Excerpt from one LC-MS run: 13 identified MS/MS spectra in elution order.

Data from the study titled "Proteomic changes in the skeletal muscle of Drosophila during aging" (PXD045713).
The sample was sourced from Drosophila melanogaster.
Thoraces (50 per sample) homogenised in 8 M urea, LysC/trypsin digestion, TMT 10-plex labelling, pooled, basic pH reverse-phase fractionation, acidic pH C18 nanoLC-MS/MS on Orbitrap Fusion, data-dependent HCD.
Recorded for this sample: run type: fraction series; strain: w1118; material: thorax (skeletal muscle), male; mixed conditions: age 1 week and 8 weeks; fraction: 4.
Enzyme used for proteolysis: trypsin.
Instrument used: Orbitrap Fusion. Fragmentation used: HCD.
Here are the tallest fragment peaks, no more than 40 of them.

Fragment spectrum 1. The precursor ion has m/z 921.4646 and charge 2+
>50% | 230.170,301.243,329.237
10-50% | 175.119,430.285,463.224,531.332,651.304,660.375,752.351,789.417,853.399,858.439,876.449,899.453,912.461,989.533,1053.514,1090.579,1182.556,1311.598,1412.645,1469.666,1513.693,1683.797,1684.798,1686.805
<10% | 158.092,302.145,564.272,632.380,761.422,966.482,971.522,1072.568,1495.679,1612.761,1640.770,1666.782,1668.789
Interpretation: (tmt)-VTTEESLTTSTGSSGR
Chance of being right: 99%
Chemical formula: C71[13C]4H129N20[15N]O32 | Error: -3.8 ppm | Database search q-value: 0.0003 | Residues whose order the peaks leave open: G12-G15
Marked peaks: y_1 175.119; y_5 463.224; y_6 564.272; y_7 651.304; y_8 752.351; y_9 853.399; y_10 966.482; y_11 1053.514; y_12 1182.556; y_13 1311.598; y_14 1412.645; y_15 1513.693; b_1 329.237; b_2 430.285; b_3 531.332; b_4 660.375; b_5 789.417; b_6 876.449; b_7 989.533; b_8 1090.579; y_1-NH3 158.092; y_3-NH3 302.145; y_15-H2O 1495.679; b_6-H2O 858.439; b_7-H2O 971.522; b_8-H2O 1072.568; a_1 301.243; a_4 632.380; a_5 761.422; prec-H2O^2 912.461; tag ion 230.170

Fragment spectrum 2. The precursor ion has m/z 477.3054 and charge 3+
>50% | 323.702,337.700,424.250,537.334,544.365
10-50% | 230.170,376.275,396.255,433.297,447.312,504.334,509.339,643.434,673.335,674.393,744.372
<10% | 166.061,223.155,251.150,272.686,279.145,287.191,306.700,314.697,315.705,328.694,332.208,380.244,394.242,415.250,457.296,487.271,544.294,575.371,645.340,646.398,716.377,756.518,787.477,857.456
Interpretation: (tmt)-GHIHLVPAK(tmt)
Chance of being right: 99%
Chemical formula: C61[13C]8H114N16[15N]2O14 | Error: -1.9 ppm | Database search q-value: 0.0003 | Residues whose order the peaks leave open: none
Marked peaks: y_1 376.275; y_2 447.312; y_3 544.365; y_3^2 272.686; y_4 643.434; y_5 756.518; b_1 287.191; b_2 424.250; b_3 537.334; b_4 674.393; b_4^2 337.700; b_5 787.477; b_5^2 394.242; b_4-H2O^2 328.694; a_2 396.255; a_3 509.339; a_4 646.398; internal-HI-CO 223.155; internal-HI 251.150; tag ion 230.170
Probably co-isolated: (tmt)-GQEEALAAGK(tmt)/3 at m/z 477.94, with b_2 415.250; y_2 433.297; y_3 504.334; b_3 544.294; y_4 575.371; b_4 673.335; b_5 744.372; b_6 857.456

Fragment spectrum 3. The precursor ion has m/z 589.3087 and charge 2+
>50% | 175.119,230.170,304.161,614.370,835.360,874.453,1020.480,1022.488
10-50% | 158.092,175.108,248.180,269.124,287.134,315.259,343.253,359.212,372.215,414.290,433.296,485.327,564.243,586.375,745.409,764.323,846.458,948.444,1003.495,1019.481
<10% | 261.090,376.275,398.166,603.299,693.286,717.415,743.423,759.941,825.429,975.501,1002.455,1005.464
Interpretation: (tmt)-LAAEMEER
Chance of being right: 99%
Chemical formula: C46[13C]4H85N12[15N]O17S | Error: +1.4 ppm | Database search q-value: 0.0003 | Residues whose order the peaks leave open: none
Marked peaks: y_1 175.119; y_2 304.161; y_4 564.243; y_5 693.286; y_6 764.323; y_7 835.360; b_1 343.253; b_2 414.290; b_3 485.327; b_4 614.370; b_5 745.409; b_6 874.453; b_7 1003.495; y_1-NH3 158.092; y_2-NH3 287.134; a_1 315.259; a_4 586.375; a_5 717.415; a_6 846.458; a_7 975.501; internal-EM 261.090; tag ion 230.170

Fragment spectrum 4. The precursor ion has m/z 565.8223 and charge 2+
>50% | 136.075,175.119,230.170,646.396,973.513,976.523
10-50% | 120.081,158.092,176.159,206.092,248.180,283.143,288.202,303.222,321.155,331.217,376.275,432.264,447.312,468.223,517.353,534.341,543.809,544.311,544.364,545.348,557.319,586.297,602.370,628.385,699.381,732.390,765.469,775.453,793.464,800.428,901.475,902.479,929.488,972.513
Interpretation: (tmt)-TTLTFYR
Chance of being right: 99%
Chemical formula: C50[13C]4H84N11[15N]O14 | Error: -3.0 ppm | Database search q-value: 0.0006 | Residues whose order the peaks leave open: none
Marked peaks: y_1 175.119; y_4 586.297; y_5 699.381; y_6 800.428; b_1 331.217; b_2 432.264; b_3 545.348; b_4 646.396; b_5 793.464; y_1-NH3 158.092; y_2-NH3 321.155; y_3-NH3 468.223; b_4-H2O 628.385; b_5-H2O 775.453; a_1 303.222; a_3 517.353; a_5 765.469; Imm-F 120.081; Imm-Y 136.075; tag ion 230.170

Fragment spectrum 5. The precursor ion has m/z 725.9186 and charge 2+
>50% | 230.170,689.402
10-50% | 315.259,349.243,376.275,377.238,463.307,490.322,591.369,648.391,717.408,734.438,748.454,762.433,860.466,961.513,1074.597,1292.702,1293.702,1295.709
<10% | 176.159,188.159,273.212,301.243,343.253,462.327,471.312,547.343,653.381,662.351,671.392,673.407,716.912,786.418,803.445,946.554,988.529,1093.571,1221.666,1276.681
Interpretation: (tmt)-FLTGNPESK(tmt)
Chance of being right: 99%
Chemical formula: C60[13C]8H109N13[15N]2O19 | Error: -0.5 ppm | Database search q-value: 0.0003 | Residues whose order the peaks leave open: P6-E7
Marked peaks: y_1 376.275; y_2 463.307; y_4 689.402; y_5 803.445; y_6 860.466; y_7 961.513; y_8 1074.597; b_1 377.238; b_2 490.322; b_3 591.369; b_4 648.391; b_5 762.433; b_7 988.529; y_4-H2O 671.392; y_5-NH3 786.418; a_1 349.243; a_2 462.327; a_5 734.438; prec-H2O^2 716.912; prec-NH3^2 717.408; tag ion 230.170

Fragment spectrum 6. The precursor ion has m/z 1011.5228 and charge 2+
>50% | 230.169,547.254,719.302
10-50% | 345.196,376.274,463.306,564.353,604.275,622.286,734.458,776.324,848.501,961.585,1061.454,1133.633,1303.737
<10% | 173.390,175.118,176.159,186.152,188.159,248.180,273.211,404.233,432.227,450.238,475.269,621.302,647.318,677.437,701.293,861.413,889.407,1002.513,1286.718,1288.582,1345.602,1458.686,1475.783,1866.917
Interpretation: (tmt)-DSDGDGIGDLNGITSK(tmt)
Chance of being right: 99%
Chemical formula: C78[13C]8H142N20[15N]2O33 | Error: -0.4 ppm | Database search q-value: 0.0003 | Residues whose order the peaks leave open: G8-D9
Marked peaks: y_1 376.274; y_2 463.306; y_3 564.353; y_4 677.437; y_5 734.458; y_6 848.501; y_7 961.585; y_9 1133.633; y_11 1303.737; y_13 1475.783; b_1 345.196; b_2 432.227; b_3 547.254; b_4 604.275; b_5 719.302; b_6 776.324; b_7 889.407; b_9 1061.454; b_11 1288.582; b_12 1345.602; b_13 1458.686; y_11-NH3 1286.718; b_5-H2O 701.293; a_2 404.233; a_7 861.413; prec-H2O^2 1002.513; tag ion 230.169

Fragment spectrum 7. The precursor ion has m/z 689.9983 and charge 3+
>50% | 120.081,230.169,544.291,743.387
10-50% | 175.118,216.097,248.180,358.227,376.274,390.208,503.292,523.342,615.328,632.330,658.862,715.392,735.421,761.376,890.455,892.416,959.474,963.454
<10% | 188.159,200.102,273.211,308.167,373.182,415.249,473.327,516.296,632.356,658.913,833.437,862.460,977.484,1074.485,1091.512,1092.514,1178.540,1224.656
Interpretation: (tmt)-QGEAQFSQAMEEISQR
Chance of being right: 90%
Chemical formula: C83[13C]4H139N24[15N]O31S | Error: -7.9 ppm | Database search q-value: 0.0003 | Residues whose order the peaks leave open: S14-Q15
Marked peaks: y_1 175.118; y_3 390.208; y_4 503.292; y_5 632.330; y_6 761.376; y_7 892.416; y_8 963.454; y_9 1091.512; y_10 1178.540; b_1 358.227; b_2 415.249; b_3 544.291; b_4 615.328; b_5 743.387; b_6 890.455; b_7 977.484; y_3-NH3 373.182; y_9-NH3 1074.485; b_7-H2O 959.474; a_3 516.296; a_5 715.392; a_6 862.460; internal-AQ 200.102; internal-SQ 216.097; Imm-F 120.081; tag ion 230.169; y_9 iso1 1092.514

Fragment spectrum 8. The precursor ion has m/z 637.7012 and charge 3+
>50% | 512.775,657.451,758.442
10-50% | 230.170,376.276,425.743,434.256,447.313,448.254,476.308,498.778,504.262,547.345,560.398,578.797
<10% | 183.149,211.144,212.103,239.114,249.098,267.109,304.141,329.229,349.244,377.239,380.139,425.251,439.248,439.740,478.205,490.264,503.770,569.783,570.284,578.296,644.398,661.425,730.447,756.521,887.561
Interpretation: (tmt)-FVAPNHEMVPLAK(tmt)
Chance of being right: 99%
Chemical formula: C83[13C]8H145N19[15N]2O21S | Error: -1.9 ppm | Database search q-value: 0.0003 | Residues whose order the peaks leave open: none
Marked peaks: y_1 376.276; y_2 447.313; y_3 560.398; y_4 657.451; y_4^2 329.229; y_5 756.521; y_6 887.561; b_1 377.239; b_2 476.308; b_3 547.345; b_4 644.398; b_5 758.442; b_6^2 448.254; b_7^2 512.775; b_8^2 578.296; b_6-H2O^2 439.248; b_6-NH3^2 439.740; b_7-H2O^2 503.770; b_7-NH3^2 504.262; b_8-NH3^2 569.783; a_1 349.244; a_5 730.447; internal-PL-CO 183.149; internal-PL 211.144; internal-PN 212.103; internal-HE-CO 239.114; internal-HE-H2O 249.098; internal-HE 267.109; internal-PNHE 478.205; tag ion 230.170; b_8-NH3^2 iso1 570.284; b_8^2 iso1 578.797

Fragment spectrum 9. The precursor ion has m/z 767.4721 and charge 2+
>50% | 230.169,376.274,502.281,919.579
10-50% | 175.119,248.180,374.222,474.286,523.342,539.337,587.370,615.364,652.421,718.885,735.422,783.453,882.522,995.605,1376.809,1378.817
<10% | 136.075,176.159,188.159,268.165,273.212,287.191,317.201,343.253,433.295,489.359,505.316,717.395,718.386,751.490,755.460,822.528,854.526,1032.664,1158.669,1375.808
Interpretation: (tmt)-GSQLPAVLYK(tmt)
Chance of being right: 99%
Chemical formula: C66[13C]8H122N14[15N]2O18 | Error: -2.3 ppm | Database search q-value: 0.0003 | Residues whose order the peaks leave open: none
Marked peaks: y_1 376.274; y_2 539.337; y_3 652.421; y_4 751.490; y_5 822.528; y_6 919.579; y_7 1032.664; b_1 287.191; b_2 374.222; b_3 502.281; b_4 615.364; b_6 783.453; b_7 882.522; b_8 995.605; b_9 1158.669; a_3 474.286; a_4 587.370; a_6 755.460; a_7 854.526; internal-PAV 268.165; Imm-Y 136.075; tag ion 230.169

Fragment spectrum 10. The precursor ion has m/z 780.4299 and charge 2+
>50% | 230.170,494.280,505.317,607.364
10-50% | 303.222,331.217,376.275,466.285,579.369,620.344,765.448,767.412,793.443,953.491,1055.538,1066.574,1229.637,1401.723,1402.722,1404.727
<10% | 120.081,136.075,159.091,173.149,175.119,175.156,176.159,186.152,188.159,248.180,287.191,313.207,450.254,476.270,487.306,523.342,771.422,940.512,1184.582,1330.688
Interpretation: (tmt)-TYLWFDEK(tmt)
Chance of being right: 99%
Chemical formula: C70[13C]8H112N12[15N]2O19 | Error: +1.0 ppm | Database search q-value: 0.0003 | Residues whose order the peaks leave open: none
Marked peaks: y_1 376.275; y_2 505.317; y_3 620.344; y_4 767.412; y_5 953.491; y_6 1066.574; y_7 1229.637; b_1 331.217; b_2 494.280; b_3 607.364; b_4 793.443; b_5 940.512; b_6 1055.538; b_7 1184.582; y_2-H2O 487.306; b_2-H2O 476.270; a_1 303.222; a_2 466.285; a_3 579.369; a_4 765.448; prec-H2O^2 771.422; Imm-F 120.081; Imm-Y 136.075; Imm-W 159.091; tag ion 230.170

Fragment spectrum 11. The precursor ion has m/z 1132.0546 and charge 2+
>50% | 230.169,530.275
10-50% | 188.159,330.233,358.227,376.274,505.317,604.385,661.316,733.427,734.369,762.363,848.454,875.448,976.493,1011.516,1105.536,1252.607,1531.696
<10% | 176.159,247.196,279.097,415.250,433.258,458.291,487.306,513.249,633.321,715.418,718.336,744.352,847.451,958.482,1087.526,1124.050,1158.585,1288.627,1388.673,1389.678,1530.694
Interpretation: (tmt)-QGDMTLTEFYDEVEK(tmt)
Chance of being right: 90%
Chemical formula: C94[13C]8H157N19[15N]2O34S | Error: -8.2 ppm | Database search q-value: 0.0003 | Residues whose order the peaks leave open: none
Marked peaks: y_1 376.274; y_2 505.317; y_3 604.385; y_4 733.427; y_5 848.454; y_6 1011.516; y_7 1158.585; y_9 1388.673; b_1 358.227; b_2 415.250; b_3 530.275; b_4 661.316; b_5 762.363; b_6 875.448; b_7 976.493; b_8 1105.536; b_9 1252.607; b_11 1530.694; y_2-H2O 487.306; y_4-H2O 715.418; b_3-NH3 513.249; b_5-H2O 744.352; b_7-H2O 958.482; b_8-H2O 1087.526; a_1 330.233; a_4 633.321; a_5 734.369; a_6 847.451; internal-YD 279.097; tag ion 230.169; y_9 iso1 1389.678; b_11 iso1 1531.696

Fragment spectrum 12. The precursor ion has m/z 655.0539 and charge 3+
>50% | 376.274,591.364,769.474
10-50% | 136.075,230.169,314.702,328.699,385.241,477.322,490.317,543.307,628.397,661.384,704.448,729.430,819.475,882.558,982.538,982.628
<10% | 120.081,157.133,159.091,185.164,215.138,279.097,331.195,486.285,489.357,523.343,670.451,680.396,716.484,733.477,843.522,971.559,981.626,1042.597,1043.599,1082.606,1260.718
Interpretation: (tmt)-GAQGIILVYDITNK(tmt)
Chance of being right: 90%
Chemical formula: C84[13C]8H153N19[15N]2O25 | Error: -8.0 ppm | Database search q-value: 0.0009 | Residues whose order the peaks leave open: G1-Q3
Marked peaks: y_1 376.274; y_2 490.317; y_3 591.364; y_4 704.448; y_5 819.475; y_6 982.538; b_3 486.285; b_4 543.307; b_6 769.474; b_7 882.558; b_8 981.626; internal-IT 215.138; internal-YD 279.097; Imm-Y 136.075; tag ion 230.169

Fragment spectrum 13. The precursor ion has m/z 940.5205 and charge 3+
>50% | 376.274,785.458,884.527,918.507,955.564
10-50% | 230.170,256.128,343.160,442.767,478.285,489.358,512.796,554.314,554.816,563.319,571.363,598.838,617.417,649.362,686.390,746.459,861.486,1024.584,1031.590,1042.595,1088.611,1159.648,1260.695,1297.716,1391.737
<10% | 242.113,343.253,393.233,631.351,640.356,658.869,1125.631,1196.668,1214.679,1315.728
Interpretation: (tmt)-ILDDVVASTATIMTAGLGDEQLK(tmt)
Chance of being right: 99%
Chemical formula: C117[13C]8H213N27[15N]2O41S | Error: -0.2 ppm | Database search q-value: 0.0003 | Residues whose order the peaks leave open: L2-D3, T9-A10
Marked peaks: y_1 376.274; y_2 489.358; y_3 617.417; y_4 746.459; y_5 861.486; y_6 918.507; y_7 1031.590; y_8 1088.611; y_9 1159.648; y_10 1260.695; y_11 1391.737; b_1 343.253; b_3 571.363; b_4 686.390; b_5 785.458; b_6 884.527; b_7 955.564; b_8 1042.595; b_10 1214.679; b_11 1315.728; b_8-H2O 1024.584; b_9-H2O 1125.631; b_10-H2O 1196.668; b_11-H2O 1297.716; internal-GLGD 343.160; tag ion 230.170